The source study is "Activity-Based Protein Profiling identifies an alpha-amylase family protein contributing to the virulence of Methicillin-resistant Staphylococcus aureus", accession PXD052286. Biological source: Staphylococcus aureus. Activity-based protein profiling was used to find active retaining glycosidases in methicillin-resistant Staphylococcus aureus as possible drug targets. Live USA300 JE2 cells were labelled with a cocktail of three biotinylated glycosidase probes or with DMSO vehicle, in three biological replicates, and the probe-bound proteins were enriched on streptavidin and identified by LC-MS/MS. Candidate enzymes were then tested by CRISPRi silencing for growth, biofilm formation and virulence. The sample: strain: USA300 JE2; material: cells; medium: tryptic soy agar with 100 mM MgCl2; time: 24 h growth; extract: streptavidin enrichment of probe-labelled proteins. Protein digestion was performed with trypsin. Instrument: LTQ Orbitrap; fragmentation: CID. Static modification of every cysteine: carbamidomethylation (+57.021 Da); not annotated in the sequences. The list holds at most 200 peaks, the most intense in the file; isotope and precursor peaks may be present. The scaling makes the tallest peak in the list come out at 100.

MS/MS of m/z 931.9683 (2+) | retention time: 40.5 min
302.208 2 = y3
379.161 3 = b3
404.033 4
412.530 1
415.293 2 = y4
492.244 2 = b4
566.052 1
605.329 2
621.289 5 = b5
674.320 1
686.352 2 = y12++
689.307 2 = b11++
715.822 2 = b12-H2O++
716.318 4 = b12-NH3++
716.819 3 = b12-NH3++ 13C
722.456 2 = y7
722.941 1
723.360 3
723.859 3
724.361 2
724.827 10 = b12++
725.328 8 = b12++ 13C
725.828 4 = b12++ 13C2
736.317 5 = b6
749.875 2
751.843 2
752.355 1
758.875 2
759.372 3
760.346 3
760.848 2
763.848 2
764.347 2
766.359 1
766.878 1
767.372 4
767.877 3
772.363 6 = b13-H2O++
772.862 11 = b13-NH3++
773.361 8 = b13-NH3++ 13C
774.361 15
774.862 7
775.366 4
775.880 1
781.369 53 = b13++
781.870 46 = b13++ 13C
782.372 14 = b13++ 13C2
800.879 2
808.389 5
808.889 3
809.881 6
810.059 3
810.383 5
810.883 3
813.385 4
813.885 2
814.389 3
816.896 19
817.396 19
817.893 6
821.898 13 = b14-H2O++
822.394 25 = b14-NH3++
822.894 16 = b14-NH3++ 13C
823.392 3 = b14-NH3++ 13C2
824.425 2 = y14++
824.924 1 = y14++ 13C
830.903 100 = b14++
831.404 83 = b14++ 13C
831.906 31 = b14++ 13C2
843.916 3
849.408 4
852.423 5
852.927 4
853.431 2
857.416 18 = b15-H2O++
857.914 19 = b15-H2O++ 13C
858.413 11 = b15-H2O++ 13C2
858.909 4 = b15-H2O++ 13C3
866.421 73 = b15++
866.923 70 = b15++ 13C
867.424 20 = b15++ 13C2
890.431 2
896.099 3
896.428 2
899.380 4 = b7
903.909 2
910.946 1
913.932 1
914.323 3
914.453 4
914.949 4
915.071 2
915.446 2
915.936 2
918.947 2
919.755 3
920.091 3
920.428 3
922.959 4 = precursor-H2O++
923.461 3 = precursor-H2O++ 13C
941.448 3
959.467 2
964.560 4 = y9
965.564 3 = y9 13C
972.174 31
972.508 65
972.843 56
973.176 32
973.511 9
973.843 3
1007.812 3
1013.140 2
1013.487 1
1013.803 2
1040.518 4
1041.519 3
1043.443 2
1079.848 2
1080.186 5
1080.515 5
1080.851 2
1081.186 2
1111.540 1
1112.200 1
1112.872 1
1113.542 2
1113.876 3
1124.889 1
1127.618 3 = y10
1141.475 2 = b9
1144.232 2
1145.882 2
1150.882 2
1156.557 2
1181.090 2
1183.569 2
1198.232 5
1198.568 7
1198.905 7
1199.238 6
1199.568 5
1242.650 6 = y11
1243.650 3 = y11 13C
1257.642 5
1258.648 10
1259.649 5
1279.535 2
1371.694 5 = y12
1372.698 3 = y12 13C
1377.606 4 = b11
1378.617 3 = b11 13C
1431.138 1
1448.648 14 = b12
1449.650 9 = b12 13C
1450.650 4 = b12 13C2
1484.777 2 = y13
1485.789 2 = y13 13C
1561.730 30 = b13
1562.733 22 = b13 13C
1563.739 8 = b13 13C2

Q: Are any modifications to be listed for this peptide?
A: No modification to report.

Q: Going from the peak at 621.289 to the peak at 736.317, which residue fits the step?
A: Gap of 115.028 observed, consistent with residue mass 115.027 for aspartate (D).

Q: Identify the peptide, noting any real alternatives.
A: SQYLEDYNQHVAIVAL (0.99)

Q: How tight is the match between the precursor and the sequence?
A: The deviation from the calculated m/z of 931.9678 is +0.5 ppm.

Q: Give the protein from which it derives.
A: Ribonucleoside-diphosphate reductase (rir1, Q9Z5C8), residues 130 to 145; it is shared, with other genes numbering 5.

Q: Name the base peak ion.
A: The peak at m/z 830.903 belongs to b14++, i.e. the first 14 residues (SQYLEDYNQHVAIV), charge 2+.

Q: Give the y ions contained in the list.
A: y3, y4, y7, y9, y10, y11, y12, y13 and y14.